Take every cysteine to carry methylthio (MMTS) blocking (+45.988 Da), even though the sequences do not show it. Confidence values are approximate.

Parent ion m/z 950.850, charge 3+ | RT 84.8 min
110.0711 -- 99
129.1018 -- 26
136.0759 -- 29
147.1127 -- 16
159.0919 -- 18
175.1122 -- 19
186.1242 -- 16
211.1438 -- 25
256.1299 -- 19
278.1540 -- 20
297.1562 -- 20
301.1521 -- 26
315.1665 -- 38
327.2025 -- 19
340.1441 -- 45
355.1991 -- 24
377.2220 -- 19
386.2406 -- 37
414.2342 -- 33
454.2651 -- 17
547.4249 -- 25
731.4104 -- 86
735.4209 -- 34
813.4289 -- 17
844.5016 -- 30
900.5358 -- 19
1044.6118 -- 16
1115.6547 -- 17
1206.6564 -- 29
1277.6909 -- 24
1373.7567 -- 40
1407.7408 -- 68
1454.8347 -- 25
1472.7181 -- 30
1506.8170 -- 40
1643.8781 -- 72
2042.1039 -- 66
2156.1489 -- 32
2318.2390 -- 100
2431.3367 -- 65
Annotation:
y1 +K	147.1127
y2 +M	278.1540
y3 +V	377.2220
y7	731.4104
y8 +L	844.5016
y10 +SI	1044.6118
y11 +A	1115.6547
y1-H2O	129.1018
y8-NH3++	414.2342
internal PSA	256.1299
internal PSAV	355.1991
internal PSAVV	454.2651
imm H	110.0711
imm Y	136.0759
First choice: YPLMAGAAANIHIINNAASILPSAVVMK
Confidence in the match: 90%
Molecular formula: C128H212N34O35S2 | Monoisotopic mass: 2849.5296 Da | Bonds covered: 7 of 27 | Order taken from the database: Y1-A17, S19-I20, P22-V25

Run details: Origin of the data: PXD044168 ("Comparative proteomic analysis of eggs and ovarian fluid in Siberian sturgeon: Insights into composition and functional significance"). The sample was taken from Acipenser baerii. Proteins were subjected to digestion with trypsin. These spectra were measured on Orbitrap Exploris 480.